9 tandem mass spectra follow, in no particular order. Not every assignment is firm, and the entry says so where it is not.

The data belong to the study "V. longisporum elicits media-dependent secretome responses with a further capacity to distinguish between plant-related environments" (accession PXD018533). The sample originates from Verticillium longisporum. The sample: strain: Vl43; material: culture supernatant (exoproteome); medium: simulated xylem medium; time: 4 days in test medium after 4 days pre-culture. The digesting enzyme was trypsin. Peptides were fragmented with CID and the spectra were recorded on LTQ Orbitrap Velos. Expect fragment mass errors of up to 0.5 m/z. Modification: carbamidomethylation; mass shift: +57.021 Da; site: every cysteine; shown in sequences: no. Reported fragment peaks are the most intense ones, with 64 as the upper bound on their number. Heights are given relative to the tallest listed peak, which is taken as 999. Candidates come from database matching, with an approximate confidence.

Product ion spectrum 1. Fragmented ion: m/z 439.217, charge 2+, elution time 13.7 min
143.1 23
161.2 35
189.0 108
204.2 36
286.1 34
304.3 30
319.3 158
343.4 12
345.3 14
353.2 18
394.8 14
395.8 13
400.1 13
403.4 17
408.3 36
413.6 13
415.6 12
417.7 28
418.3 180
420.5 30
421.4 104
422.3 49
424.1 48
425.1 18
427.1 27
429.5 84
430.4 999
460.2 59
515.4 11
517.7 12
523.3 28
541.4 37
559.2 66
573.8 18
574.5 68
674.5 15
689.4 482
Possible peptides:
1. STDGVVN[Deamidated]GK, 0.99
Assignments: 161.2 is a_2, 189.0 is b_2, 204.2 is y_2, 286.1 is b_3-H2O, 304.3 is b_3, 319.3 is y_3, 418.3 is y_4, 430.4 is precursor-H2O^2, 460.2 is b_5, 541.4 is b_6-H2O, 559.2 is b_6, 574.5 is y_6, 689.4 is y_7

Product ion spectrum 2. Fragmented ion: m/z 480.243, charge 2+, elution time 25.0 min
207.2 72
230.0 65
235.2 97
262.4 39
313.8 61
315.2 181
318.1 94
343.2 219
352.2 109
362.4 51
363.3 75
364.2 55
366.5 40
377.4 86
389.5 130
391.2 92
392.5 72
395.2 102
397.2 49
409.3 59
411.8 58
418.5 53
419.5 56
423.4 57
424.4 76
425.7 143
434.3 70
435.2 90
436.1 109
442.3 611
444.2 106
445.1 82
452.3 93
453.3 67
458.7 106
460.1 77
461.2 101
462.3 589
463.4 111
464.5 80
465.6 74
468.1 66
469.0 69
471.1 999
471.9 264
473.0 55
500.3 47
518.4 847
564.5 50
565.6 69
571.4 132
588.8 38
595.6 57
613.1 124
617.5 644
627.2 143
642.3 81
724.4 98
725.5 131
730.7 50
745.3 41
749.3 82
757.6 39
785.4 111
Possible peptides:
1. GGDLVEAE[Methyl]R, 0.90
Assignments: 230.0 is b_3, 318.1 is y_2, 343.2 is b_4, 389.5 is y_3, 424.4 is b_5-H2O, 442.3 is b_5, 471.1 is precursor-H2O^2, 500.3 is y_4-H2O, 518.4 is y_4, 571.4 is b_6, 617.5 is y_5, 642.3 is b_7, 730.7 is y_6, 785.4 is b_8

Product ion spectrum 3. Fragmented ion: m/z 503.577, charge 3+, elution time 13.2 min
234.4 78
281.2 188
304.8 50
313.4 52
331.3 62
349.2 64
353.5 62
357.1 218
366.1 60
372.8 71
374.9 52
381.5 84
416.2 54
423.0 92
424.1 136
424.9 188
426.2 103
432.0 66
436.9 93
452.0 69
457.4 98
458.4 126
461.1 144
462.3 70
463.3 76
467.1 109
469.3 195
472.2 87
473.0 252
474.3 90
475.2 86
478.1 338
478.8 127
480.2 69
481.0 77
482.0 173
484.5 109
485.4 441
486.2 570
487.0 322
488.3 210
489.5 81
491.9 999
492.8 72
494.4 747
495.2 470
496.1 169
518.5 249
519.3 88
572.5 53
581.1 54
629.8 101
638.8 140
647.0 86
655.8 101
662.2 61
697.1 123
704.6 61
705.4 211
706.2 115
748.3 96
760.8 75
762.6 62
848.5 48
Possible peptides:
1. VDKGSSSSGGQGIN[Deamidated]SK, 0.65
2. VDKGSSSSGGQ[Deamidated]GINSK, 0.30
Assignments under the best match: 349.2 is y_3, 374.9 is b_8^2, 381.5 is y_8^2, 424.9 is y_9^2, 432.0 is b_10^2, 581.1 is b_13^2, 705.4 is y_15^2, 748.3 is b_8, 848.5 is y_9

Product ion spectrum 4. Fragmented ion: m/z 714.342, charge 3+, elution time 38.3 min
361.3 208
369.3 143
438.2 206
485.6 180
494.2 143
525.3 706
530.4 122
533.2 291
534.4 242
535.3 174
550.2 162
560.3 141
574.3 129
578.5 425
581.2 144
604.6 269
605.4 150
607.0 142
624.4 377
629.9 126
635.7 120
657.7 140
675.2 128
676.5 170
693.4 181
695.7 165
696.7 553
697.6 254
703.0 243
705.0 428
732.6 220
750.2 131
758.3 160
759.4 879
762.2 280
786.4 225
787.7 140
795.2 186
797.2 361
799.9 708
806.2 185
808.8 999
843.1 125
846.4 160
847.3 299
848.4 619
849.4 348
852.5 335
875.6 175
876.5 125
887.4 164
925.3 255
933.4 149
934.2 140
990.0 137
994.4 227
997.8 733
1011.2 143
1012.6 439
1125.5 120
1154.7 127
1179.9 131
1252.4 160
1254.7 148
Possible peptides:
1. FHFVSPGNTCQ[Deamidated]QIVSYQK, 0.55
2. FHFVSPGNTCQQ[Deamidated]IVSYQK, 0.45
Assignments under the best match: 369.3 is y_6^2, 438.2 is y_3, 494.2 is b_9^2, 525.3 is y_4, 574.3 is b_10^2, 624.4 is y_5, 703.0 is b_12^2, 759.4 is b_13^2, 799.9 is b_14-H2O^2, 806.2 is y_14^2, 808.8 is b_14^2, 852.5 is b_15^2, 994.4 is y_8, 997.8 is y_17^2, 1154.7 is y_9

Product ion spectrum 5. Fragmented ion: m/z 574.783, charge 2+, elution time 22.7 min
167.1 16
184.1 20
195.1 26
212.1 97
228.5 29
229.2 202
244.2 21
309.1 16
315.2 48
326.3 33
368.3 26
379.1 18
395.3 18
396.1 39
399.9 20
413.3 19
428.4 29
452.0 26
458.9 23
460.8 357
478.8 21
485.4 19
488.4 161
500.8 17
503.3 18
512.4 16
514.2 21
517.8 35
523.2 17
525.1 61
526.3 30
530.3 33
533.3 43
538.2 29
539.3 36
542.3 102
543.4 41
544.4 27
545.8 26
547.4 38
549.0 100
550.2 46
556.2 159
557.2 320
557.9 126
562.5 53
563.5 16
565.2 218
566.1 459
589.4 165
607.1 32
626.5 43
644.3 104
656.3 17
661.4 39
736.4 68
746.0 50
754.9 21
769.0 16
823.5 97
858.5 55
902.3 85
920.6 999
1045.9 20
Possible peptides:
1. NNPSFTPE[Methyl]TK, 0.85
Assignments: 212.1 is b_2-NH3, 229.2 is b_2, 326.3 is b_3, 413.3 is b_4, 460.8 is y_8^2, 488.4 is y_4, 542.3 is b_5-H2O, 566.1 is precursor-H2O^2, 589.4 is y_5, 644.3 is b_6-NH3, 661.4 is b_6, 823.5 is y_7, 920.6 is y_8

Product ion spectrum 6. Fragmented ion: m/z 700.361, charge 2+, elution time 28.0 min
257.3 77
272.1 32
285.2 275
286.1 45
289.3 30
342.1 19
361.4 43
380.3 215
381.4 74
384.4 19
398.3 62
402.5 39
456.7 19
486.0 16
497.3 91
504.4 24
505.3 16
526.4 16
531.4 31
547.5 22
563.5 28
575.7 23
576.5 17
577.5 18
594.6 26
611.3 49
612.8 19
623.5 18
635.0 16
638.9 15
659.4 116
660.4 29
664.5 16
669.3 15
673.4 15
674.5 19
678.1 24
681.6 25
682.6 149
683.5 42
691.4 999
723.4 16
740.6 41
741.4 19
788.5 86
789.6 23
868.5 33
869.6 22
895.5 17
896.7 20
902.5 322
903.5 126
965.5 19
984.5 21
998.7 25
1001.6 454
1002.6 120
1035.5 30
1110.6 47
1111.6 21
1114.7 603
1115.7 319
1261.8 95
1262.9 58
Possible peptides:
1. HFIVNEQEINR with an M+1 precursor, 0.99
Assignments: 257.3 is a_2, 272.1 is y_2-NH3, 285.2 is b_2, 289.3 is y_2, 380.3 is b_3-H2O, 381.4 is b_3-H2O 13C, 398.3 is b_3, 402.5 is y_3, 497.3 is b_4, 531.4 is y_4, 611.3 is b_5, 659.4 is y_5, 660.4 is y_5 13C, 740.6 is b_6, 741.4 is b_6 13C, 788.5 is y_6, 789.6 is y_6 13C, 868.5 is b_7, 869.6 is b_7 13C, 902.5 is y_7, 903.5 is y_7 13C, 984.5 is y_8-NH3, 1001.6 is y_8, 1002.6 is y_8 13C, 1110.6 is b_9, 1111.6 is b_9 13C, 1114.7 is y_9, 1115.7 is y_9 13C, 1261.8 is y_10, 1262.9 is y_10 13C

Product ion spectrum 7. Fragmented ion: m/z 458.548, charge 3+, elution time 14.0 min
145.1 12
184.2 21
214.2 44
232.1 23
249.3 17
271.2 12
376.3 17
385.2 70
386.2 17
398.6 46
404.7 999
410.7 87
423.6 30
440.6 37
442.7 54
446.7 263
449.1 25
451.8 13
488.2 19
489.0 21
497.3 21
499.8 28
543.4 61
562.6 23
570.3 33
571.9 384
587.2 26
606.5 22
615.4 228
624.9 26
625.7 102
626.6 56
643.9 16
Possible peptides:
1. SGSGSNDE[Methyl]EPKPR, 0.65
2. SGSGSNDEE[Methyl]PKPR, 0.20
Assignments under the best match: 214.2 is b_3-H2O, 232.1 is b_3, 385.2 is y_6^2, 404.7 is y_11-H2O^3, 410.7 is y_11^3, 442.7 is y_7^2, 497.3 is y_4, 499.8 is y_8^2, 571.9 is y_10^2, 587.2 is b_7-H2O, 615.4 is y_11^2

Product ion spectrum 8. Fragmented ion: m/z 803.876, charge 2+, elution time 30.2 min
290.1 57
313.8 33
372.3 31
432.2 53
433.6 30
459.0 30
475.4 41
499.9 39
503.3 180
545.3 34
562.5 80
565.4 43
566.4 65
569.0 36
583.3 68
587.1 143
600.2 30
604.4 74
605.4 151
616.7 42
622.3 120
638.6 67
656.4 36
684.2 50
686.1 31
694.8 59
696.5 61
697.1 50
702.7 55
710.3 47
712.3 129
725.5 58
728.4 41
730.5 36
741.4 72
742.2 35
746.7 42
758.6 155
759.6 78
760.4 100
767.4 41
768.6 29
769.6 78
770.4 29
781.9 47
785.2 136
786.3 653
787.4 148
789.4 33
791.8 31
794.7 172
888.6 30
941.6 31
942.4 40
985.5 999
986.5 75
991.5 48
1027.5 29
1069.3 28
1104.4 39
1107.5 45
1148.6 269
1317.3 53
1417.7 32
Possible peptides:
1. N[Deamidated]SAGQYPTGNINVDR, 0.90
2. NSAGQ[Deamidated]YPTGNINVDR, 0.05
Assignments under the best match: 290.1 is y_2, 503.3 is y_4, 604.4 is b_6-H2O, 605.4 is b_6-NH3, 622.3 is b_6, 730.5 is y_6, 787.4 is y_7, 794.7 is precursor-H2O^2, 985.5 is y_9, 986.5 is y_9 13C, 991.5 is b_10, 1104.4 is b_11, 1148.6 is y_10

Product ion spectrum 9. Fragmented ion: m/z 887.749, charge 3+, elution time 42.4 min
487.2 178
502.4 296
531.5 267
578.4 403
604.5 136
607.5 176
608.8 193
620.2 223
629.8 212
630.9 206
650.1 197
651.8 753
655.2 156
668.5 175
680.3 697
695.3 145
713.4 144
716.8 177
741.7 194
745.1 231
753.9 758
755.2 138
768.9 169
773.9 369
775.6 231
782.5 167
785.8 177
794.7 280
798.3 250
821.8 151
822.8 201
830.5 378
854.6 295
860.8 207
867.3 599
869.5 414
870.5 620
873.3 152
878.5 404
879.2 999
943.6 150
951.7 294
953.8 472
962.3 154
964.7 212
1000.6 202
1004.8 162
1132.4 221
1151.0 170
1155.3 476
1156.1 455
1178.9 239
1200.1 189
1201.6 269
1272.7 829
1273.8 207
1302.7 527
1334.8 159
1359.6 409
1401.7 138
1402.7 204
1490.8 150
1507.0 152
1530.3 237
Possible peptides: no reliable match